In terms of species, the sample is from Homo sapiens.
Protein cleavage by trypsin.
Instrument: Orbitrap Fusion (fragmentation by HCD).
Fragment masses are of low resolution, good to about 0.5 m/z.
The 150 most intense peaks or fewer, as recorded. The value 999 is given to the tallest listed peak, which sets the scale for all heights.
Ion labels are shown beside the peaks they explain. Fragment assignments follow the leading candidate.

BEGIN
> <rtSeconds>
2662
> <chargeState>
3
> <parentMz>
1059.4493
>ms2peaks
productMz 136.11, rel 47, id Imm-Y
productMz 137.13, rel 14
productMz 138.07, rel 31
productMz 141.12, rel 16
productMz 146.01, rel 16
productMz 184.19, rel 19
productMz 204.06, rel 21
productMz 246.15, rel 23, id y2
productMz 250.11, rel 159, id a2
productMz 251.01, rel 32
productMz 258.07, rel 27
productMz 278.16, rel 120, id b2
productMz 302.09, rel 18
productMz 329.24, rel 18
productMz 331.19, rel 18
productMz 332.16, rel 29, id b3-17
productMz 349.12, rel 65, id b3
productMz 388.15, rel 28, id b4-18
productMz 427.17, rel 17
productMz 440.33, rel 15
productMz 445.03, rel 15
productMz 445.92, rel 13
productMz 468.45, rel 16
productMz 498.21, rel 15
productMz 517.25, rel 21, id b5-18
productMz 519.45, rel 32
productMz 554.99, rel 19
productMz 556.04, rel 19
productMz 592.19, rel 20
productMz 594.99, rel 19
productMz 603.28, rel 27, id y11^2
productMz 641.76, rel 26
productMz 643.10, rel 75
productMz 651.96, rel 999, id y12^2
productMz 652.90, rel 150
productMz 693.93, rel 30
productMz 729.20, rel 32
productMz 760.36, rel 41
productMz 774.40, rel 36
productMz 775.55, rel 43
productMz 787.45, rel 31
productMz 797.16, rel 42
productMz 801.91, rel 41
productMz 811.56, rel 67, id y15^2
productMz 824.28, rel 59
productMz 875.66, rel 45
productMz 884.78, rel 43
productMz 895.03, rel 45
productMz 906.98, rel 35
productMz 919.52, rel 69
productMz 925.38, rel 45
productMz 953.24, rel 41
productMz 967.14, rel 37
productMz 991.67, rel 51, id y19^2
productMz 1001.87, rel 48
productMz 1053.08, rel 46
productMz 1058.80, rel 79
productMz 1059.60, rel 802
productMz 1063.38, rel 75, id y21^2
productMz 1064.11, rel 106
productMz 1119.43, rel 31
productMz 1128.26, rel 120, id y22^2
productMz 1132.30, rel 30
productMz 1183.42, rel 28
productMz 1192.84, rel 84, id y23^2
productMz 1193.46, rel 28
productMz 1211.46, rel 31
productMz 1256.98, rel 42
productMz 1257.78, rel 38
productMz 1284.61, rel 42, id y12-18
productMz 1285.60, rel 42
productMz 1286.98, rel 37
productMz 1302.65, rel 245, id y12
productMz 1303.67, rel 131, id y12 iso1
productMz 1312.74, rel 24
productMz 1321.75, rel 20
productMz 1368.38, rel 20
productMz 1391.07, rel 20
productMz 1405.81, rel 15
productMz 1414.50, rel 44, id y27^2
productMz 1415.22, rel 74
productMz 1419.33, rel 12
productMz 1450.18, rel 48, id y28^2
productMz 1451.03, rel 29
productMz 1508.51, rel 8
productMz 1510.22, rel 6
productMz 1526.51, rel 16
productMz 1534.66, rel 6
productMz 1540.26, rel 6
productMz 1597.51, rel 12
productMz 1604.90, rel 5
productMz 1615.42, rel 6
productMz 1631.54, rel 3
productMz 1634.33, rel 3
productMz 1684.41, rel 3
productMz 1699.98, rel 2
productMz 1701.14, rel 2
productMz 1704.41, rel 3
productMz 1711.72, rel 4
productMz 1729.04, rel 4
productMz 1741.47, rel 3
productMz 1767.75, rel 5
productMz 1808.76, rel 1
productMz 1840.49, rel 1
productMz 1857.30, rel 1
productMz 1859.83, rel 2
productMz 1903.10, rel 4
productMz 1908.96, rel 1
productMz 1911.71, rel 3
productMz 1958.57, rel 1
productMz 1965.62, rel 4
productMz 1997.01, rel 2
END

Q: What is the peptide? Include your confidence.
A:
- NYAGEEEEEGSGSSEGFDPPATDRQFSGAR [99%]

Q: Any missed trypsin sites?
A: 1 (after R24).

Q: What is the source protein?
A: Y-box-binding protein 3 (YBX3, P16989), residues 191 to 220.

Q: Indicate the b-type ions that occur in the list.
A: b2 and b3.

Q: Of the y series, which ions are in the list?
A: y2, y11, y12, y15, y19, y21, y22, y23, y27 and y28.